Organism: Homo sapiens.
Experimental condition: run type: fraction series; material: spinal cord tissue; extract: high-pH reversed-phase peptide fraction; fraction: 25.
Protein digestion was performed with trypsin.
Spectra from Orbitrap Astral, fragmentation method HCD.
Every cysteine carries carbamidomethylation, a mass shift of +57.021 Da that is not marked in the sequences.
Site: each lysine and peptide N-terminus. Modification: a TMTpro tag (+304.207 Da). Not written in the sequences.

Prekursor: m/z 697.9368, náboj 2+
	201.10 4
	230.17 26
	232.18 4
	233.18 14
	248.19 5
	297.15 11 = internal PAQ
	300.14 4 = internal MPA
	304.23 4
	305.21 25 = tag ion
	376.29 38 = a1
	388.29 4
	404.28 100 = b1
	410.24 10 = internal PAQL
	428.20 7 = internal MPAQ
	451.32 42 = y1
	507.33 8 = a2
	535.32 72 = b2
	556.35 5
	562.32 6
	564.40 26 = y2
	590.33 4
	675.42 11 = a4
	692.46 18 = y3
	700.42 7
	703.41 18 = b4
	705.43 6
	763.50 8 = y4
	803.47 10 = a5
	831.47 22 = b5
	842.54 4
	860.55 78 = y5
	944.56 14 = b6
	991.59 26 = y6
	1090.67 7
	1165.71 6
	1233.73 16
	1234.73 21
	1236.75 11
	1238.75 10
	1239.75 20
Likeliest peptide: VMPAQLK 0.99
Modifications: only the fixed ones
Molecular formula: C51[13C]14H113N11[15N]4O15S
Precursor error: -1.6 ppm
Backbone bonds with an ion: 6 of 6
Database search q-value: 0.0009
Protein: 26S proteasome non-ATPase regulatory subunit 1 (PSMD1, Q99460)
Observed mass: 1393.859 Da
Stretches of unproven order: none